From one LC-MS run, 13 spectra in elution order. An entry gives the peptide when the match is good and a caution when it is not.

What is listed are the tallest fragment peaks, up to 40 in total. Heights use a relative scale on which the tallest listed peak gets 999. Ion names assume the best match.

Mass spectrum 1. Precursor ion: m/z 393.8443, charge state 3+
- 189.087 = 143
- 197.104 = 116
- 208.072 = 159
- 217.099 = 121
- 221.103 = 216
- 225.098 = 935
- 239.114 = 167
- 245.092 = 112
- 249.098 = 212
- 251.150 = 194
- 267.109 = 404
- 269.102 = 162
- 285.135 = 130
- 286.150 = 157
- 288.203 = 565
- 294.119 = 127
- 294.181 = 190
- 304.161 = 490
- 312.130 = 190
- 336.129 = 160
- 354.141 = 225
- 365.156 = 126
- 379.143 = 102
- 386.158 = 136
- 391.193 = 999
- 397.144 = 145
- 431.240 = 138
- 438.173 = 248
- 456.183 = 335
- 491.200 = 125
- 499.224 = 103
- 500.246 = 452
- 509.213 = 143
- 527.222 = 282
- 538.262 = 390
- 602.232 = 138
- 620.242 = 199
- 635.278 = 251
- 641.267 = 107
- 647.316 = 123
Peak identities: y2 +ER (304.161); y3 +S (391.193); y4 +F (538.262); b2 +SH (225.098); b3 +S (312.130); b5 +SG (456.183); b6 +A (527.222); b7 +N (641.267); y2-H2O (286.150); y5-NH3 (635.278); b3-H2O (294.119); b5-H2O (438.173); b6-H2O (509.213); b8-NH3²⁺ (386.158); a2 (197.104); a6 (499.224)
First choice: SHSSGANFSER picked at isotope +1
Assignment confidence: confident
Chemical formula: C47H71N17O19
Source protein: Uncharacterized protein (LMXM_22_0210, E9AVK4)
Residues whose order the peaks leave open: S1-H2, S4-G5, E10-R11

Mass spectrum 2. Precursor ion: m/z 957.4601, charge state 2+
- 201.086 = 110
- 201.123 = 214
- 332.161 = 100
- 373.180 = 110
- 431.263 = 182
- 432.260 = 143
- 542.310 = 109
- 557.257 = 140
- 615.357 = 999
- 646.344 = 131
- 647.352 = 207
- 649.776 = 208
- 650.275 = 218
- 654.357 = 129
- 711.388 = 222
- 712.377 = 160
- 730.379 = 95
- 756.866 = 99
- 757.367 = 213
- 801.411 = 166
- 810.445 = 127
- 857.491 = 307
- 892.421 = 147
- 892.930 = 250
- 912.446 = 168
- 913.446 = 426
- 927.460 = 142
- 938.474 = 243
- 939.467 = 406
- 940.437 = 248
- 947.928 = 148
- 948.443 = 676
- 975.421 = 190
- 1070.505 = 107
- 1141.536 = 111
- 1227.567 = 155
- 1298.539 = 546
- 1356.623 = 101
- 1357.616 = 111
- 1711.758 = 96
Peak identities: y5 (615.357); y6 +D (730.379); y7 +A (801.411); y8 +H (938.474); y11 +SAM (1227.567); y12 +E (1356.623); y13²⁺ +R (756.866); y16²⁺ +AAE (892.421); b2 +EA (201.086); b5 +AER (557.257); b9 (975.421); b12 +HAD (1298.539); b12²⁺ (649.776); y6-H2O (712.377); parent-H2O²⁺ (947.928); parent-NH3²⁺ (948.443); int. RES (373.180); b12²⁺+i (650.275); y13²⁺+i (757.367); y16²⁺+i (892.930); y12+i (1357.616)
First choice: EAAERESAMHADLQQAR picked at isotope +1
Assignment confidence: fairly confident
Chemical formula: C76H125N27O29S
Source protein: Cilia- and flagella-associated protein 45 (LMXM_10_1150, E9ANC5)
Residues whose order the peaks leave open: A3-E4, S7-M9, L13-R17

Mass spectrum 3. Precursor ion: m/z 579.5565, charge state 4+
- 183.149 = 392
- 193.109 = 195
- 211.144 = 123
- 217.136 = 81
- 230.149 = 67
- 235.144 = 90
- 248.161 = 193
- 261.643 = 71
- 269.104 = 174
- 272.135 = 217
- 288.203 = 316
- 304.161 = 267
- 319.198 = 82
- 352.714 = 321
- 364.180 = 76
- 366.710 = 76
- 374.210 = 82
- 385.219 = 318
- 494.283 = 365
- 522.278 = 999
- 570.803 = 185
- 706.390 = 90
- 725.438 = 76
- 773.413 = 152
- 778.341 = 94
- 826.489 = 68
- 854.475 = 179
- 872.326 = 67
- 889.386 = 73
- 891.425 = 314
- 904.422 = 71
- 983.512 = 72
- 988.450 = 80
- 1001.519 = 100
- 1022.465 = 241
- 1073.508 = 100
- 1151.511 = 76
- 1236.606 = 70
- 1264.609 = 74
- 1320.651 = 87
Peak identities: y2 +TK (248.161); y3 +A (319.198); y12 (1320.651); b2 +RD (272.135); b3 +L (385.219); b4 +H (522.278); b4²⁺ (261.643); b6²⁺ +PI (366.710); y2-H2O (230.149); a4 (494.283); int. PIY (374.210)
First choice: RDLHPIYVGPNDRDAYLATK picked at isotope +1
Assignment confidence: fairly confident
Chemical formula: C103H160N30O31
Source protein: Leucine rich repeat protein (LMXM_28_1990, E9B018)
Residues whose order the peaks leave open: R1-D2, P5-I6, Y7-V8, G9-L17, T19-K20

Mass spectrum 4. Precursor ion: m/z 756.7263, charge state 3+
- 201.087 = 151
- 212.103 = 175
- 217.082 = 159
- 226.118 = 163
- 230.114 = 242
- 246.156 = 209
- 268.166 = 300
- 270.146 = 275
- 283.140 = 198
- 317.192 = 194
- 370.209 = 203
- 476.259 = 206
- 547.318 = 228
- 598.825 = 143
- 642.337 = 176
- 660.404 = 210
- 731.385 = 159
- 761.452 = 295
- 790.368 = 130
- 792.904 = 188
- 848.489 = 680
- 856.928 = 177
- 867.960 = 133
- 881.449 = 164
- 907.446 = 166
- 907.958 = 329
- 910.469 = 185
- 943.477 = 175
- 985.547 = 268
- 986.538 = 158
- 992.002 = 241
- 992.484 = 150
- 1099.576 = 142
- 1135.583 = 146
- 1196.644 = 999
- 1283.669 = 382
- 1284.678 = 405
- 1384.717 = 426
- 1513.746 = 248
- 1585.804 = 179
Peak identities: y5 (547.318); y6 +L (660.404); y7 +T (761.452); y8 +S (848.489); y9 +H (985.547); y10 +N (1099.576); y11 +P (1196.644); y11²⁺ (598.825); y12 +S (1283.669); y12²⁺ (642.337); y13 +T (1384.717); y14 +E (1513.746); y15²⁺ +A (792.904); y17²⁺ +GA (856.928); y18²⁺ +T (907.446); b3-H2O (268.166); int. AE (201.087); int. PN (212.103); int. ATG (230.114); int. PAT (270.146); y12+i (1284.678)
First choice: ATLPATGAAETSPNHSTLSTALR picked at isotope +1
Assignment confidence: confident
Chemical formula: C95H159N29O35
Source protein: Uncharacterized protein (LMXM_29_2100, E9B0Y3)
Residues whose order the peaks leave open: A1-A5, G7-A8, S19-R23

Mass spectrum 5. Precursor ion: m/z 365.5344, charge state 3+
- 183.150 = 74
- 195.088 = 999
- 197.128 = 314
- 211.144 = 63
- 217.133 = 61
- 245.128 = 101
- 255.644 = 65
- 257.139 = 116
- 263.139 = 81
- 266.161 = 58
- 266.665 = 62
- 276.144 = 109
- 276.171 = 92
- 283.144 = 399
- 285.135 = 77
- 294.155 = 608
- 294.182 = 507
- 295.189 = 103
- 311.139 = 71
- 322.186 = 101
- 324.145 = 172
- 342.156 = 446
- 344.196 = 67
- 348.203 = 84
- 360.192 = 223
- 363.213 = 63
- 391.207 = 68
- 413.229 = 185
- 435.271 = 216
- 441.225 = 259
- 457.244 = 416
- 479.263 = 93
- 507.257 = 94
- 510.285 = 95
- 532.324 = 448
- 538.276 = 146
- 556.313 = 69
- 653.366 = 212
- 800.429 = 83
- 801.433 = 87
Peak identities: y2 +FK (294.182); y3 +Y (457.244); y4 +V (556.313); y5 +P (653.366); y6 +F (800.429); b3 +VGH (294.155); b4 +F (441.225); b5 +P (538.276); y2-H2O (276.171); b3-H2O (276.144); a3 (266.161); a4 (413.229); a5 (510.285); int. GHF (342.156); int. FPV (344.196); int. PVY (360.192); int. FPVY (507.257); y6+i (801.433)
First choice: VGHFPVYFK picked at isotope +1
Assignment confidence: confident
Chemical formula: C56H76N12O11
Source protein: Acyltransferase-like protein, copy 2 (LMXM_04_1050, E9AK86)
Residues whose order the peaks leave open: V1-H3, F8-K9

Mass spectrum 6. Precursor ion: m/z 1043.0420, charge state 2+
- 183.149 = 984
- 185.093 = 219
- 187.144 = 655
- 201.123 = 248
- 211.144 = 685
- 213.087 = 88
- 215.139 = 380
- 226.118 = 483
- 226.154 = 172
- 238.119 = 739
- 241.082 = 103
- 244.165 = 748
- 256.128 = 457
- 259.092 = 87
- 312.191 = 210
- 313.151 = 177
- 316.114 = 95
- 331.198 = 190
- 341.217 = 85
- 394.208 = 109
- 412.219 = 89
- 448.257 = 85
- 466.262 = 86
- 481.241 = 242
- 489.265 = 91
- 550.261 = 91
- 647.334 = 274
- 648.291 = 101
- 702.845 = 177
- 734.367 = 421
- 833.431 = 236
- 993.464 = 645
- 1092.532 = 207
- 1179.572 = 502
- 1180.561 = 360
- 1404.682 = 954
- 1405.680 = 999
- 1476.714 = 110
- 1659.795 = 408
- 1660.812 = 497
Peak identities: y2 +PK (244.165); y3 +S (331.198); y5 +AS (489.265); y7 +GT (647.334); y8 +S (734.367); y9 +V (833.431); y10 +C[+57.0215] (993.464); y11 +V (1092.532); y12 +S (1179.572); y14 +PQ (1404.682); y14²⁺ (702.845); y17 +PSA (1659.795); b2 +TI (215.139); b3 +P (312.191); y2-H2O (226.154); a2 (187.144); int. IP-CO (183.149); int. PS (185.093); int. IP (211.144); int. PQ (226.118); int. PSA-H2O (238.119); int. PSA (256.128); int. PQS (313.151); int. PQSV (412.219); int. PLPSA (466.262); int. PSAPQ (481.241); y14+i (1405.680); y17+i (1660.812)
First choice: TIPLPSAPQSVC[+57.0215]VSGTASSPK picked at isotope +1
Assignment confidence: confident
Chemical formula: C89H150N24O31S
Source protein: Uncharacterized protein (LMXM_25_0200, E9AX96)
Residues whose order the peaks leave open: T1-I2, P5-A7, P8-Q9, G15-T16, A17-S18, P20-K21

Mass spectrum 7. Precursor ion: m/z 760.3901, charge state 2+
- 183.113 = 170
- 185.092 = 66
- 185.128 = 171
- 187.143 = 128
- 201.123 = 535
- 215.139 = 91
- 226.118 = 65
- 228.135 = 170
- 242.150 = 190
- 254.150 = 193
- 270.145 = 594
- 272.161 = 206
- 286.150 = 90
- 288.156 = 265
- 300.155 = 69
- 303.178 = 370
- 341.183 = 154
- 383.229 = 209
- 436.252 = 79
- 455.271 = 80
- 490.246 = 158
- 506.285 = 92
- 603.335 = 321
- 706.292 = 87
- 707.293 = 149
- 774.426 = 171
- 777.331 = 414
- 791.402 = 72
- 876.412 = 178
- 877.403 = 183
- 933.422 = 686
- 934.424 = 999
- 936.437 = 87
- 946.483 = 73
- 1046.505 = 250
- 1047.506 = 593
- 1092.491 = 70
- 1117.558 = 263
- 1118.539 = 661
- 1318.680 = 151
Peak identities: y2 +QR (303.178); y5 +C[+57.0215]NE (706.292); y6 +A (777.331); y8 +GV (933.422); y9 +L (1046.505); b2 +SL (201.123); b3 +S (288.156); y2-NH3 (286.150); b2-H2O (183.113); b3-H2O (270.145); b4-H2O (383.229); int. IA (185.128); int. GVA (228.135); int. ALG (242.150); int. SIA-H2O (254.150); int. SIA (272.161); y5+i (707.293); y8+i (934.424); y9+i (1047.506)
First choice: SLSIALGVAC[+57.0215]NEQR picked at isotope +2
Assignment confidence: confident
Chemical formula: C62H108N20O22S
Source protein: Uncharacterized protein (LMXM_36_3120, E9AT90)
Residues whose order the peaks leave open: S1-L2, I4-A5, G7-V8, C10-E12, Q13-R14

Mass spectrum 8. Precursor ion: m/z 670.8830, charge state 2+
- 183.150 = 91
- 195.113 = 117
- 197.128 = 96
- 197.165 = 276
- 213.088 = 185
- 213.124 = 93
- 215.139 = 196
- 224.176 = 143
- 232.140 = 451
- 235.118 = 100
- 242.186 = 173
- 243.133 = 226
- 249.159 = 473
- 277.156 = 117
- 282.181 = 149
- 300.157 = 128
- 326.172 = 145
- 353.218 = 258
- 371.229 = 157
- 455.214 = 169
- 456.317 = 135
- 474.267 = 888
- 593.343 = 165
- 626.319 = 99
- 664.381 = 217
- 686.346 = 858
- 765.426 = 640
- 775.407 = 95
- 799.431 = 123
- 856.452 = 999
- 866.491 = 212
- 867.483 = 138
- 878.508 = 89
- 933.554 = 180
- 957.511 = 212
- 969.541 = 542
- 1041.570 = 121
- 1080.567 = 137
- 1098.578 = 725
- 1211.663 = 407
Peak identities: y2 +GR (232.140); y4 +LE (474.267); y6 +PD (686.346); y7 +L (799.431); y8 +G (856.452); y9 +I (969.541); y10 +E (1098.578); y11 +L (1211.663); b2 +KL (242.186); b3 +E (371.229); b8 (866.491); y10-H2O (1080.567); b2-H2O (224.176); b3-H2O (353.218); int. PD (213.088); int. LE-CO (215.139); int. LE (243.133); int. EIG (300.157); int. LPD (326.172); int. PDLE (455.214)
First choice: KLEIGLPDLEGR picked at isotope +1
Assignment confidence: confident
Chemical formula: C59H102N16O19
Source protein: Proteasome regulatory ATPase subunit 1 (LMXM_22_0570, E9AVN9)
Residues whose order the peaks leave open: P7-D8, L9-E10, G11-R12

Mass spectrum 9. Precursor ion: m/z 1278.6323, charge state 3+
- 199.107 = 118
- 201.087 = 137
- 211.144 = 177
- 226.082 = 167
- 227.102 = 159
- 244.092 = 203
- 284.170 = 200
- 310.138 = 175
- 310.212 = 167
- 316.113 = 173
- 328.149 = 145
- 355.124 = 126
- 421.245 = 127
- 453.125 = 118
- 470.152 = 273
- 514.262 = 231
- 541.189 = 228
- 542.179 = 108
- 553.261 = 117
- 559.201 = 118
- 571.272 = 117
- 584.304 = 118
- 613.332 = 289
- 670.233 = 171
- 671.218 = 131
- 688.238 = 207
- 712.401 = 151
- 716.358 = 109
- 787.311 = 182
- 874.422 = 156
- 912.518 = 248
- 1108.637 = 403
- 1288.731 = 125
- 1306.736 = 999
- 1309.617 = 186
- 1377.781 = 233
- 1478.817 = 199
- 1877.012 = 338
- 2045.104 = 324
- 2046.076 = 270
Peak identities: y2 +HK (284.170); y4 +TE (514.262); y5 +V (613.332); y6 +V (712.401); y8 +SL (912.518); y10 +PV (1108.637); y12 +PT (1306.736); y13 +A (1377.781); y14 +T (1478.817); y18 (1877.012); y20 +PA (2045.104); b2 +EN (244.092); b5 +EDA (559.201); b6 +E (688.238); b7 +V (787.311); y12-H2O (1288.731); b2-H2O (226.082); b3-H2O (355.124); b4-H2O (470.152); b5-H2O (541.189); b5-NH3 (542.179); b6-H2O (670.233); b6-NH3 (671.218); int. PT (199.107); int. AE (201.087); int. PL (211.144); int. PE (227.102); int. PET-H2O (310.138); int. PLV (310.212); int. EDA (316.113); int. PET (328.149); int. PETATA (571.272)
First choice: ENEDAEVQPLVYGGESAPAPETATAPTPVSLVVTEHK picked at isotope +1
Assignment confidence: fairly confident
Chemical formula: C167H262N42O61
Source protein: Flagellar attachment zone protein 1 conserved domain-containing protein (LMXM_25_1060, E9AXI5)
Residues whose order the peaks leave open: E1-N2, E3-A5, Q8-A17, P18-A19, P20-A23, P26-T27, P28-V29, S30-L31, T34-E35, H36-K37

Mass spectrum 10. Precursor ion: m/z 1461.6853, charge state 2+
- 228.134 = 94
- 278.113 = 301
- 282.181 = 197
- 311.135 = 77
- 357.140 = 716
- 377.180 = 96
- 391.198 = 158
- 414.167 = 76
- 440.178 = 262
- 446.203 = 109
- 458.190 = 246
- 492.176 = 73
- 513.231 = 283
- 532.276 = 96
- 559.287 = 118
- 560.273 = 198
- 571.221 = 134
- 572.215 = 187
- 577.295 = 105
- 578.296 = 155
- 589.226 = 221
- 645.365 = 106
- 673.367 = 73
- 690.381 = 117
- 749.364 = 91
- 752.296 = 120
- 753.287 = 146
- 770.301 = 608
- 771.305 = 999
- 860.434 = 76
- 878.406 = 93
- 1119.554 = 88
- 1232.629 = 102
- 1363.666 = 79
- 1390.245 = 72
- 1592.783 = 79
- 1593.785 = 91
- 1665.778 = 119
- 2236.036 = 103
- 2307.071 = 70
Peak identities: y6 (749.364); y7 +E (878.406); y9 +QL (1119.554); y10 +L (1232.629); y11 +M (1363.666); y14 +SAA (1592.783); y22 (2236.036); y23 +A (2307.071); b5-H2O (414.167); y14+i (1593.785)
First choice: SN[+0.9840]GATLAAGGSGGAEQSAAMLQLEC[+57.0215]ETLAR
Assignment confidence: fairly confident
Chemical formula: C117H196N36O47S2
Source protein: Uncharacterized protein (LMXM_03_0140, E9AJP9)
Residues whose order the peaks leave open: S1-A7, G9-Q16, S17-A19, Q22-L23, C25-R30

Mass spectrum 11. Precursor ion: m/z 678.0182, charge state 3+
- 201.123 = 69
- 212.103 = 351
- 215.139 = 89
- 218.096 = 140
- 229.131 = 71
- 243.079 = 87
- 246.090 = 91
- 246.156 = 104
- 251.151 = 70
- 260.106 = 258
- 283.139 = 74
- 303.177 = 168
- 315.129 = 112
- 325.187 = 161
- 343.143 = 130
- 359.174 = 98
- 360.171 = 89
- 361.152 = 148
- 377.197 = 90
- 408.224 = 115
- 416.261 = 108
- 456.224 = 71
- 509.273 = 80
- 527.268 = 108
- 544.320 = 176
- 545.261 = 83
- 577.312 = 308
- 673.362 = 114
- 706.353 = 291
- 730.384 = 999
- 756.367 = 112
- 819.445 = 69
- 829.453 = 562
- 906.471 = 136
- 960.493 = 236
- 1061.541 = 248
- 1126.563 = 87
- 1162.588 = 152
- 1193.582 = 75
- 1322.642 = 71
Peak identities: y2 +AR (246.156); y3 +G (303.177); y4 +I (416.261); y5 +Q (544.320); y6 +E (673.362); y7 +G (730.384); y8 +V (829.453); y9 +M (960.493); y10 +T (1061.541); y11 +T (1162.588); b2 +MQ (260.106); b3 +T (361.152); b7 (756.367); y2-NH3 (229.131); b2-NH3 (243.079); b3-H2O (343.143); b4-H2O (456.224); b5-H2O (527.268); int. PN (212.103); int. TI (215.139); int. APN (283.139); int. GEQ (315.129); int. PNL (325.187)
First choice: MQTIAPNLTTMVGEQIGAR picked at isotope +1
Assignment confidence: confident
Chemical formula: C85H147N25O28S2
Source protein: Nucleolar RNA binding protein (LMXM_15_1380, E9AQD3)
Residues whose order the peaks leave open: M1-Q2, I4-N7, A18-R19

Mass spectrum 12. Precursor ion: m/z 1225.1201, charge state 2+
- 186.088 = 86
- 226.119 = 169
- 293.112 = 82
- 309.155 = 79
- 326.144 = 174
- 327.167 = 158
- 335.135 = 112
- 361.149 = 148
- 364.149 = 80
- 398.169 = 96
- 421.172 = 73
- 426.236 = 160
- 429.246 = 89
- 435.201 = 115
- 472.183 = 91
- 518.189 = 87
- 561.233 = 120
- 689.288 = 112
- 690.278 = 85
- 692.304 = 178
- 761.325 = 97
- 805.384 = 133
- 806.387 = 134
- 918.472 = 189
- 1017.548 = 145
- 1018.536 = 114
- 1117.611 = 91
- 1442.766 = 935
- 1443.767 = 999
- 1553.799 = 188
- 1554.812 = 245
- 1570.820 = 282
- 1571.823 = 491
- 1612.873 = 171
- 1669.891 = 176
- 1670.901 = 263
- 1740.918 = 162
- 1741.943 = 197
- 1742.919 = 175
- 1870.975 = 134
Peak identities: y3 +MER (435.201); y5 +QE (692.304); y6 +L (805.384); y7 +L (918.472); y8 +V (1017.548); y12 (1442.766); y13 +Q (1570.820); y14 +V (1669.891); y15 +A (1740.918); y13-NH3 (1553.799); b3-H2O (226.119); b5-NH3 (398.169); b6-NH3 (561.233); b7-H2O (689.288); b7-NH3 (690.278); int. AN (186.088); int. YE (293.112); int. QPT-H2O (309.155); int. QPT (327.167); int. NGY (335.135); int. YEA (364.149); int. GYEA (421.172); int. VQPT (426.236); int. QEME (518.189); y6+i (806.387); y12+i (1443.767); y13-NH3+i (1554.812); y13+i (1571.823); y14+i (1670.901)
First choice: ATANGYEAVQPTQVVLLQEMER picked at isotope +2
Assignment confidence: fairly confident
Chemical formula: C105H171N29O36S
Source protein: Dynein heavy chain (LMXM_33_3880, E9B5I1)
Residues whose order the peaks leave open: A1-E7, P11-V14, Q18-E19, M20-R22

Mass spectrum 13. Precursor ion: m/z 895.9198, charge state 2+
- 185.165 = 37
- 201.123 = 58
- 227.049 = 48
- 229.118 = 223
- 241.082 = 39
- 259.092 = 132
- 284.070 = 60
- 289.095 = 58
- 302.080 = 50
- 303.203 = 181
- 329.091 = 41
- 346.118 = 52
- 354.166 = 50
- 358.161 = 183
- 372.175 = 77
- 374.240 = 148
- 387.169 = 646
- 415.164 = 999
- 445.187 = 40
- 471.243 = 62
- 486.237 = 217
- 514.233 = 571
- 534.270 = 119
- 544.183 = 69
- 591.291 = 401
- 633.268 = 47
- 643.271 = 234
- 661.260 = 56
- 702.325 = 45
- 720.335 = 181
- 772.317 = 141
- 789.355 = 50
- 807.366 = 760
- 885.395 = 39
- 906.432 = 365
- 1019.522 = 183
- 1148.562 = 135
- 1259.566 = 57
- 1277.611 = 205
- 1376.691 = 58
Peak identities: y3 +GVK (303.203); y4 +A (374.240); y5 +C[+57.0215] (534.270); y6 +G (591.291); y7 +E (720.335); y8 +S (807.366); y9 +V (906.432); y10 +L (1019.522); y11 +E (1148.562); y12 +E (1277.611); b3 +C[+39.9949]TG (302.080); b4 +L (415.164); b5 +V (514.233); b6 +E (643.271); b7 +E (772.317); b8 +L (885.395); y7-H2O (702.325); y8-H2O (789.355); b2-H2O (227.049); b3-H2O (284.070); a4 (387.169); a5 (486.237); int. VE-CO (201.123); int. VE (229.118); int. EE-H2O (241.082); int. EE (259.092); int. GC[+57.0215]A (289.095); int. GC[+57.0215]AG (346.118); int. EEL-H2O (354.166); int. VEE (358.161); int. EEL (372.175); int. LVEE (471.243)
First choice: C[+39.9949]TGLVEELVSEGC[+57.0215]AGVK
Assignment confidence: leaning

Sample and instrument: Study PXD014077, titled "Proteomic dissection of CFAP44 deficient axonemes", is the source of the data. organism=Leishmania mexicana MHOM/GT/2001/U1103. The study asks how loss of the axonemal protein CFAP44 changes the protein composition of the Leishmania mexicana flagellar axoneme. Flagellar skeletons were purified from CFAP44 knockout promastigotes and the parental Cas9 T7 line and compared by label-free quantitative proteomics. Conditions of this sample: strain: MHOM/GT/2001/U1103 Cas9 T7; material: flagellar skeletons (axonemes) of promastigotes; genotype: parental (Cas9 T7); extract: detergent- and salt-insoluble flagellar skeleton fraction. The protein sample was treated with trypsin for digestion. Spectra were recorded on Q Exactive using HCD fragmentation.